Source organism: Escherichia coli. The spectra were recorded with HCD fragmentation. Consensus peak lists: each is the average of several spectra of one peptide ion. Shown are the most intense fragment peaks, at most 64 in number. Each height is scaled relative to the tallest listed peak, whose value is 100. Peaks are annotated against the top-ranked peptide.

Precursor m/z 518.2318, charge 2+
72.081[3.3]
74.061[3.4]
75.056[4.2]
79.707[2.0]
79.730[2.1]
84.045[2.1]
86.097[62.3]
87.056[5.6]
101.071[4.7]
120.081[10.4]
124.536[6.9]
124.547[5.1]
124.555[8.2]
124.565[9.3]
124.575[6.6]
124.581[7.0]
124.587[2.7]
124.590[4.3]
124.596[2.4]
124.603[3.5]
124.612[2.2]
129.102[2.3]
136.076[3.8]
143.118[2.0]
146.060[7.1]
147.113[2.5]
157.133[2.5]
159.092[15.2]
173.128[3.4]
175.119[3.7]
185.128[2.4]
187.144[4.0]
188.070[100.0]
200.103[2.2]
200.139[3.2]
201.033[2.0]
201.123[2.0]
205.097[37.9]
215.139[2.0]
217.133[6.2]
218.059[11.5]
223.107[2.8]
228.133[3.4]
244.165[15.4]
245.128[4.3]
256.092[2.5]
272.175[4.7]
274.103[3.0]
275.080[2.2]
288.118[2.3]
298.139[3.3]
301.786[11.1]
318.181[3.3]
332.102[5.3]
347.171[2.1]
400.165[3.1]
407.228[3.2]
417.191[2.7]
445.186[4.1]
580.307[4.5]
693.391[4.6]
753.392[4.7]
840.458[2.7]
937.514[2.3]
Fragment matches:
205.10 → y1
318.18 → y2
218.06 → b2
332.10 → b3
445.19 → b4
417.19 → a4
256.09 → int(ADS-H2O)
274.10 → int(ADS)
86.10 → imm(L/I)
87.06 → imm(N)
159.09 → imm(W)
Interpretation: GC[Carbamidomethyl]NLADSLW (confidence 99%)
Theoretical neutral mass: 1034.4491 Da
Bonds covered: 5 of 8
Stretches of unproven order: G1-C2, A5-S7